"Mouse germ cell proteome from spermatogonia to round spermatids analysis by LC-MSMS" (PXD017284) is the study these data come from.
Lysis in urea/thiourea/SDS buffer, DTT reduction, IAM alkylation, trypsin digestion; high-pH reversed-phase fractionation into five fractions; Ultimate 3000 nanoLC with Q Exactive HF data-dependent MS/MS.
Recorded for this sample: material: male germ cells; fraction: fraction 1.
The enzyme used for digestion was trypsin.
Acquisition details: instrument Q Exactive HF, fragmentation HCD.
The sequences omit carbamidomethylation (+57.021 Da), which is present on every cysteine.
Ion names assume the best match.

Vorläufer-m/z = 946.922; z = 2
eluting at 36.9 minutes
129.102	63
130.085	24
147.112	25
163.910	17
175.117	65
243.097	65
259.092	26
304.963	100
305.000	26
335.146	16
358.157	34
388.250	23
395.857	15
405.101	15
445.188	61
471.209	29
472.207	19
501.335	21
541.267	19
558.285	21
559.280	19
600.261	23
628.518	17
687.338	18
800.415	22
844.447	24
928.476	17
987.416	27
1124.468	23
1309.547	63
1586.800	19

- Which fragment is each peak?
  - b2, 243.097
- y1, 175.117
- y10, 1309.547
- ELD internal, 358.157
- b4, 471.209
- y7, 987.416
- y8, 1124.468
- y4, 600.261
- y3, 472.207
- y2, 335.146

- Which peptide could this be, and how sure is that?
  [Acetyl]-AELDIGQHCQVQHCR - secure

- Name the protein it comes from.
  AN1-type zinc finger protein 1 (Zfand1, Q8BFR6), residues 2 to 16.

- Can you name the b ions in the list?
  b2 and b4.

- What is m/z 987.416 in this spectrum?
  The signal at m/z 987.416 is annotated y7: the last 7 residues (CQVQHCR), charge 1+.